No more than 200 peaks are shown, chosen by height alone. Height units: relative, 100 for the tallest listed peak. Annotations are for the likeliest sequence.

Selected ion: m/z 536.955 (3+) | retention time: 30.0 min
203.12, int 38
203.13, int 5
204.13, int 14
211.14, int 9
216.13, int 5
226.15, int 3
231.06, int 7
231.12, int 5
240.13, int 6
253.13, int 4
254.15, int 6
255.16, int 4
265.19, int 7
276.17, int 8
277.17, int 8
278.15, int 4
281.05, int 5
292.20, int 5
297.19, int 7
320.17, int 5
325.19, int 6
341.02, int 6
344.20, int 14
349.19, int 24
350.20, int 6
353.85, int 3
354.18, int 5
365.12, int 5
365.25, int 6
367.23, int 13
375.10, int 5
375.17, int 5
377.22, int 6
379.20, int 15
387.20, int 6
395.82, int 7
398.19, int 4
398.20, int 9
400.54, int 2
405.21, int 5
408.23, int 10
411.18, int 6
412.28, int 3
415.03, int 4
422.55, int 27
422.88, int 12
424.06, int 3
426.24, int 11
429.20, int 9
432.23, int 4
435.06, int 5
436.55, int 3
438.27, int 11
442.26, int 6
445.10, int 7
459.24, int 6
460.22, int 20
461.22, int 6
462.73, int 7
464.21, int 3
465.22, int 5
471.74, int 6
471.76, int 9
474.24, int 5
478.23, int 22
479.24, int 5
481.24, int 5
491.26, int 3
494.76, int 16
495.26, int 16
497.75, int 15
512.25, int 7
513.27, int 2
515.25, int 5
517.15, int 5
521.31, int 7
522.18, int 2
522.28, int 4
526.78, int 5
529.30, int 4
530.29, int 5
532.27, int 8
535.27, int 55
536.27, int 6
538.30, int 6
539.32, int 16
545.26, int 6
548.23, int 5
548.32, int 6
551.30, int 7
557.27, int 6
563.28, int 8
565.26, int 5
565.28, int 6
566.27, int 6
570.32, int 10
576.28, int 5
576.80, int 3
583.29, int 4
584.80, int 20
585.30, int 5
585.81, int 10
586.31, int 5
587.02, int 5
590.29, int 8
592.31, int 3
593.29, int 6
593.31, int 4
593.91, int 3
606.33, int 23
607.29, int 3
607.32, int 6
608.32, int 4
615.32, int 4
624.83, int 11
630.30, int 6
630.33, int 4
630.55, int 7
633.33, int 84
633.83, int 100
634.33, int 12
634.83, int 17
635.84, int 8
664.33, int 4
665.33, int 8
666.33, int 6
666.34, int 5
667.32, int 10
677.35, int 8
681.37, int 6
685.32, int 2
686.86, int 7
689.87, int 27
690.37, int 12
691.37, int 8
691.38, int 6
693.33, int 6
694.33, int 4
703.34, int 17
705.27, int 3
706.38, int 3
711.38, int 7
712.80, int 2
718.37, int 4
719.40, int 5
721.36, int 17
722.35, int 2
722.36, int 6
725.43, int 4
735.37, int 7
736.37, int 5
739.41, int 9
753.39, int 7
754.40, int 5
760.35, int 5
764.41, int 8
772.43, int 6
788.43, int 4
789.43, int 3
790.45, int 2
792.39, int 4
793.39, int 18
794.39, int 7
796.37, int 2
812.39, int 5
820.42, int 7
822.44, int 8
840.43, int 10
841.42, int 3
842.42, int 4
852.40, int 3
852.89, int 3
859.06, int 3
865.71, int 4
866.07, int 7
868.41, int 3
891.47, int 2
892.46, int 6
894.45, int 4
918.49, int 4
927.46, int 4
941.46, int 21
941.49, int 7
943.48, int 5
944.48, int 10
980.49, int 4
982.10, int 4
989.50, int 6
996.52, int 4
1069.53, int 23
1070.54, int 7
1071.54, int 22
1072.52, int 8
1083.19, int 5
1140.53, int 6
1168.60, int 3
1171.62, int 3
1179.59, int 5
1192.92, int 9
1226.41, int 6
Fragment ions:
278.15 y2
349.19 y3
478.23 y4
606.33 y5
753.39 y6
840.43 y7
941.46 y8
1069.53 y10
535.27 y10++
1168.60 y11
584.80 y11++
633.33 y12++
422.55 y12+++
689.87 y13++
739.41 y14++
231.12 b2
344.20 b3
666.34 b13++
460.22 y4-H2O
462.73 y8-NH3++
497.75 y9-H2O++
576.28 y11-NH3++
624.83 y12-NH3++
681.37 y13-NH3++
203.12 a2
254.15 int(PVG)
325.19 int(PVGA)
367.23 int(LPVG)
387.20 int(FKE-H2O)
405.21 int(FKE)
426.24 int(PVGAT)
479.24 y4 iso1
585.30 y11++ iso1
633.83 y12++ iso1
634.33 y12++ iso2
634.83 y12++ iso3
690.37 y13++ iso1
754.40 y6 iso1
Call: MVLPVGATSFKEAMK
How sure: confident
Calculated monoisotopic mass: 1607.8415 Da
Share of listed intensity explained: 41%
Bond coverage: 12 of 14
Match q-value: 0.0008
Protein match: phosphopyruvate hydratase (LOC101497047, A0A3Q7XWI9)
Organism: Cicer arietinum
Neutral mass: 1607.843 Da
Cleavage: one end was not made by the enzyme

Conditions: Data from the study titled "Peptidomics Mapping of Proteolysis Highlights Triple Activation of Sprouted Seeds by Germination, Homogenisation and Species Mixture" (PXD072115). Measurements were performed with timsTOF Pro as the instrument.